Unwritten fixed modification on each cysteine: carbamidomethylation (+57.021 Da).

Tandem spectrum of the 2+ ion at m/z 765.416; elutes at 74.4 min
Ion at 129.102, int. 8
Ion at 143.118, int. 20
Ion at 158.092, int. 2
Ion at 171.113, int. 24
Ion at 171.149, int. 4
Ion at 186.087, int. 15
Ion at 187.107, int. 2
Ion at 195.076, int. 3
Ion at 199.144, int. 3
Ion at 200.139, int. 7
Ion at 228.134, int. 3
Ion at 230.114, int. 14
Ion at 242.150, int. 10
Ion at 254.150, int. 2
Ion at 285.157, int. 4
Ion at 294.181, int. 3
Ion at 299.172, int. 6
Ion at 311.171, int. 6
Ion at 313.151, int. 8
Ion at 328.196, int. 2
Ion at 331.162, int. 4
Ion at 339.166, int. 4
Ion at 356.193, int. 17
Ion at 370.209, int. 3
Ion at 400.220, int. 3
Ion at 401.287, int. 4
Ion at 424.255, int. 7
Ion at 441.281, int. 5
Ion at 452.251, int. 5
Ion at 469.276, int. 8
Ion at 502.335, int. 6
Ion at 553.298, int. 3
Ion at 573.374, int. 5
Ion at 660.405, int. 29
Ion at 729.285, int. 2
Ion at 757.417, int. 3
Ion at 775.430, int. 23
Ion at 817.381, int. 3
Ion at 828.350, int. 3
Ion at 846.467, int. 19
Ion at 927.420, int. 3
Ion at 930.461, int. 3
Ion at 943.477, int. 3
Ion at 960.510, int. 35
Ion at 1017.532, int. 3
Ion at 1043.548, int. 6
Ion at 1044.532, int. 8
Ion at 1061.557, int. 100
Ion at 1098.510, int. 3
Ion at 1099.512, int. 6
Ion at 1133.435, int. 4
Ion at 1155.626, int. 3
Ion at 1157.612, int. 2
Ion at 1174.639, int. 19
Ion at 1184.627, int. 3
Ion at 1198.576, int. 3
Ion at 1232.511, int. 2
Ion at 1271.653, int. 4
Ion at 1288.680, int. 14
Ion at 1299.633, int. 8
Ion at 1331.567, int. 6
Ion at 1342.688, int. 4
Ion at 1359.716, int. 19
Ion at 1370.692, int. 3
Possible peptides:
  AVANITNADSATRLL (high, 99%)
PTMs: none; Calculated mass: 1528.8209 Da; Intensity explained: 78%; Bond coverage: 11 of 14; Protein: Stomatin (STOM, P27105); Location: 132-146; Observed mass: 1528.817 Da; Order not fixed by the main ion series: A1-V2, R13-L15
Ions assigned: 401.287 -> y3; 502.335 -> y4; 573.374 -> y5; 660.405 -> y6; 775.430 -> y7; 846.467 -> y8; 960.510 -> y9; 1061.557 -> y10; 1174.639 -> y11; 1288.680 -> y12; 1359.716 -> y13; 171.113 -> b2; 242.150 -> b3; 356.193 -> b4; 469.276 -> b5; 757.417 -> y7-H2O; 943.477 -> y9-NH3; 1043.548 -> y10-H2O; 1044.532 -> y10-NH3; 1157.612 -> y11-NH3; 1271.653 -> y12-NH3; 1342.688 -> y13-NH3; 339.166 -> b4-NH3; 452.251 -> b5-NH3; 553.298 -> b6-NH3; 143.118 -> a2; 328.196 -> a4; 441.281 -> a5; 158.092 -> AN-CO internal; 186.087 -> AN internal; 200.139 -> NI-CO internal; 228.134 -> NI internal; 285.157 -> VAN internal; 299.172 -> ANI internal; 400.220 -> ANIT internal

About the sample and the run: Species of origin: Homo sapiens. Digestion was done with chymotrypsin. These are HCD spectra acquired on Orbitrap Eclipse.